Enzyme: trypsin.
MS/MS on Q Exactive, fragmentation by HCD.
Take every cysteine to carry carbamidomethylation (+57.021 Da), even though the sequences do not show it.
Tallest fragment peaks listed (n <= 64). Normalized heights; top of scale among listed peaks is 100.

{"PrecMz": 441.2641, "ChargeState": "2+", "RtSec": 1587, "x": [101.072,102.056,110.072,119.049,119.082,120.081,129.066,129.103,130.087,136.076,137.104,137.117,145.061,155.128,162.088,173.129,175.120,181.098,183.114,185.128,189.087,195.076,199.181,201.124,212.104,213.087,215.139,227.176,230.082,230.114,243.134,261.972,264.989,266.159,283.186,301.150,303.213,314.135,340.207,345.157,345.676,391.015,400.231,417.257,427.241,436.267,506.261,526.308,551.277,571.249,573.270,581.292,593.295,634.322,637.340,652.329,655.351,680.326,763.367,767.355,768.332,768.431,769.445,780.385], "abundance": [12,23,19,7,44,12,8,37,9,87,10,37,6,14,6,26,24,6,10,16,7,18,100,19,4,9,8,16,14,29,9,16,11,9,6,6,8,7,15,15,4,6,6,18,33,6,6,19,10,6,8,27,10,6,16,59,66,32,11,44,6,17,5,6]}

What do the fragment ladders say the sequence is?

The precursor is at m/z 441.2641, its charge is 2+, and its neutral mass is 880.514 Da.

y ions, from the C-terminus, starting at water plus a proton (19.018):
y1 155.128: +136.110 = K(+8.01)
y2 283.186: +128.058 = Q
y3 340.207: +57.021 = G
y4 427.241: +87.034 = S
y5 526.308: +99.067 = V
y6 655.351: +129.043 = E
y7 768.431: +113.080 = L/I
Subtract the last y ion from the whole peptide (MH+): 113.09 = L/I

The sequence assigned to this spectrum is IIEVSGQK[+8.0142], and its computed mass is 880.511 Da. Note that the steps do not separate L from I.

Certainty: near certain
Peak identities: imm. Q 101.072, imm. E 102.056, y1-H2O 137.117, y1 155.128, a2 199.181, b2 227.176, y2-NH3 266.159, y2 283.186, y3 340.207, y4 427.241, y5 526.308, y6-H2O 637.340, y6 655.351, y7 768.431